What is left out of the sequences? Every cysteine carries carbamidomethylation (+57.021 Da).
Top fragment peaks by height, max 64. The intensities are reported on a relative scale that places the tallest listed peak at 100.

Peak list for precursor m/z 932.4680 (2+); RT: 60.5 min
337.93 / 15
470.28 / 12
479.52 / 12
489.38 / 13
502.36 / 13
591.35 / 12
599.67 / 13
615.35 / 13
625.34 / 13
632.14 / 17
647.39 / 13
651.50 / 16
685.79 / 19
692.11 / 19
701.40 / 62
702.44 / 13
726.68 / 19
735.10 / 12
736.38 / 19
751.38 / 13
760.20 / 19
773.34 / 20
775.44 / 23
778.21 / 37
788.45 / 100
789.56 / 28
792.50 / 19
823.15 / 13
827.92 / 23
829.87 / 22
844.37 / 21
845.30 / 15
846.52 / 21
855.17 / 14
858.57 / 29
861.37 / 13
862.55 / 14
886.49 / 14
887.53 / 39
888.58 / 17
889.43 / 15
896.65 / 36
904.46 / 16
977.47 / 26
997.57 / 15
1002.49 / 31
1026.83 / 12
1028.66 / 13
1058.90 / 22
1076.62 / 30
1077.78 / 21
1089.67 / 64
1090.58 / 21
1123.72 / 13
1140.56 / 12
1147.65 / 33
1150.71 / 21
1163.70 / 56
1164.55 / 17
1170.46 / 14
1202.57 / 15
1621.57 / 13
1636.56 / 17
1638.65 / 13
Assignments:
489.38	y5
701.40	y7 +PD
788.45	y8 +S
887.53	y9 +V
1002.49	y10 +D
1089.67	y11 +S
1202.57	y12 +L
775.44	b7
862.55	b8 +S
977.47	b9 +D
1076.62	b10 +V
1163.70	b11 +S
702.44	y7 M+1
789.56	y8 M+1
888.58	y9 M+1
1077.78	b10 M+1
1090.58	y11 M+1
1164.55	b11 M+1
Matches:
1) AMLFAQLSDVSPDGAVSR (90%)
Modified residues: none
Calculated monoisotopic mass: 1862.9196 Da
Error: +1.0 ppm
Cleavages seen: 7 of 17
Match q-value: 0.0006

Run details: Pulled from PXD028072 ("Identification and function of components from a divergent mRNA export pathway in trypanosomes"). The specimen is from Trypanosoma cruzi Dm28c. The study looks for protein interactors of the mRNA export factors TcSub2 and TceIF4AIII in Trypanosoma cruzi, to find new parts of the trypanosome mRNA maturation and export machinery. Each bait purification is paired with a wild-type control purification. Conditions of this sample: strain: Dm28c; genotype: wild type. Digestion was done with trypsin. Instrument | LTQ Orbitrap XL ETD. Expect fragment mass errors of up to 0.5 m/z.